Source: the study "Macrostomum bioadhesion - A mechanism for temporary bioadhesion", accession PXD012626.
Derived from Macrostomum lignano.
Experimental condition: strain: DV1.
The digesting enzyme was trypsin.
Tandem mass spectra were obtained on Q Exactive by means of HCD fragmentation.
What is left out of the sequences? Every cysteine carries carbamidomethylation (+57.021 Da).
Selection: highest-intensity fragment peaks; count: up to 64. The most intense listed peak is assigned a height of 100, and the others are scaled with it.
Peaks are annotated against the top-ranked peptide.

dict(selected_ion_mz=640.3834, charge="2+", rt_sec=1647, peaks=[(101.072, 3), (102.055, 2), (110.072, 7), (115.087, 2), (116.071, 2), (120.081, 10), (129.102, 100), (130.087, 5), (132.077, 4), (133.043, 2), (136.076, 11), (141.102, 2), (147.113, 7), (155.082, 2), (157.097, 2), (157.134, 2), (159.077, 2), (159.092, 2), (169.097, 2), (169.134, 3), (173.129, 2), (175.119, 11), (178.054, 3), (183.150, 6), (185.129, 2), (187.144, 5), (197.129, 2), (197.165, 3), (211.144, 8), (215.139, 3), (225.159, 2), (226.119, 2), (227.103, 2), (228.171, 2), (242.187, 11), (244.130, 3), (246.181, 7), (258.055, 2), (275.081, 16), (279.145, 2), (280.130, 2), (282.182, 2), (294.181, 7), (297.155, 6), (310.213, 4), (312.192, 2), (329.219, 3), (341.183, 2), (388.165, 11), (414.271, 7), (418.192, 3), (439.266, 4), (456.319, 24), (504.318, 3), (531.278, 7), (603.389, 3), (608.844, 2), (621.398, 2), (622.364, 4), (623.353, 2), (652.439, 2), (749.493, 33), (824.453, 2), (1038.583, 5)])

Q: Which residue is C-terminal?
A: Lysine, symbol K.

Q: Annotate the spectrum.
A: y1 147.113, y2 246.181, y4 456.319, y6 652.439, y7 749.493, y10 1038.583, b2 242.187, b3 329.219, b5 531.278, b8 824.453, y1-H2O 129.102, y1-NH3 130.087, y2-H2O 228.171, b2-NH3 225.159, b3-NH3 312.192, int. PPV 294.181, int. VPL 310.213, int. KSSD 418.192, int. PPVPL 504.318, int. PPVPLV 603.389

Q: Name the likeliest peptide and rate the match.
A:
  LKSSDPPVPLVK (prob. 99%)